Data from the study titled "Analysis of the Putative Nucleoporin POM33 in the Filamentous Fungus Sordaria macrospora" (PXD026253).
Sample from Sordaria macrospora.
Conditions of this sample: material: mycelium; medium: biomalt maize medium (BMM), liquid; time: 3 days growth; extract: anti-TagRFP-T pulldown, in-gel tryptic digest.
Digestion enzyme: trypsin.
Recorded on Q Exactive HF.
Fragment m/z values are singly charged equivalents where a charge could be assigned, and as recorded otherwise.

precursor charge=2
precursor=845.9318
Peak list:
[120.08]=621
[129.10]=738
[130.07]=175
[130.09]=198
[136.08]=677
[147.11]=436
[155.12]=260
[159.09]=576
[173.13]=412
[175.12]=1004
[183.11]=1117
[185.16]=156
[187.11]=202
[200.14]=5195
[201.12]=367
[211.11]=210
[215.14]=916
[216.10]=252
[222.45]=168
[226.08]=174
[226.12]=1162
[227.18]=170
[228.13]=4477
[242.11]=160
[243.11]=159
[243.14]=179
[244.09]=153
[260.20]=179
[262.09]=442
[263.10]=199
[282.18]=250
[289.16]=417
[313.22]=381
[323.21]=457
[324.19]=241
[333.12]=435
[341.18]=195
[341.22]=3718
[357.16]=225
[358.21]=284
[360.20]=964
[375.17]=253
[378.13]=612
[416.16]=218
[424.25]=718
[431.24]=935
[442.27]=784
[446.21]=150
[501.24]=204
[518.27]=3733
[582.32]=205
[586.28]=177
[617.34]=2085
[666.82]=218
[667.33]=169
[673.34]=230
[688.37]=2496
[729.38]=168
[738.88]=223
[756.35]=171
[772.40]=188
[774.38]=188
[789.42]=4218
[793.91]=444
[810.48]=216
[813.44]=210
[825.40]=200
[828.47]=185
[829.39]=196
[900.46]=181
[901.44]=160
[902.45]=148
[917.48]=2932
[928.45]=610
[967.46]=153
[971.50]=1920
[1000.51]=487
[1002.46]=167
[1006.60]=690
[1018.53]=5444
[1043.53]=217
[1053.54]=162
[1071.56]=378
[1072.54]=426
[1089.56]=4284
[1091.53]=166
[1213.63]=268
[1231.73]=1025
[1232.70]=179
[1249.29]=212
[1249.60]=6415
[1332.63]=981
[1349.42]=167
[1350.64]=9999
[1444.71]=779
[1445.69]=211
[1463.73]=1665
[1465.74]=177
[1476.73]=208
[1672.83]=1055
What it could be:
#1 NLLTC[Carbamidomethyl]ATQTAVSAANR: 0.99
Theoretical neutral mass: 1689.8468 Da | Error: +1.3 ppm | Share of listed intensity explained: 77% | Cleavages seen: 14 of 15 | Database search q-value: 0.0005 | Taxon: Sordaria macrospora | Residues the ladder does not order: N1-L2
Assigned peaks: y1 at 175.12, int. VS at 187.11, a2 at 200.14, b2-NH3 at 211.11, int. LT at 215.14, int. LL at 227.18, b2 at 228.13, int. TC[Carbamidomethyl] at 262.09, y2 at 289.16, a3 at 313.22, b3-H2O at 323.21, b3-NH3 at 324.19, int. TC[Carbamidomethyl]A at 333.12, b3 at 341.22, int. LTC[Carbamidomethyl]-H2O at 357.16, y3 at 360.20, int. LTC[Carbamidomethyl] at 375.17, b4-H2O at 424.25, y4 at 431.24, b4 at 442.27, int. LTC[Carbamidomethyl]A at 446.21, y5-NH3 at 501.24, y5 at 518.27, y6 at 617.34, y13-H2O++ at 666.82, b6 at 673.34, y7 at 688.37, y8-NH3 at 772.40, b7 at 774.38, y8 at 789.42, y9-NH3 at 900.46, b8 at 902.45, y9 at 917.48, y10-H2O at 1000.51, y10 at 1018.53, y11-H2O at 1071.56, y11-NH3 at 1072.54, y11 at 1089.56, y12 at 1249.60, y13-H2O at 1332.63, y13 at 1350.64, y14 at 1463.73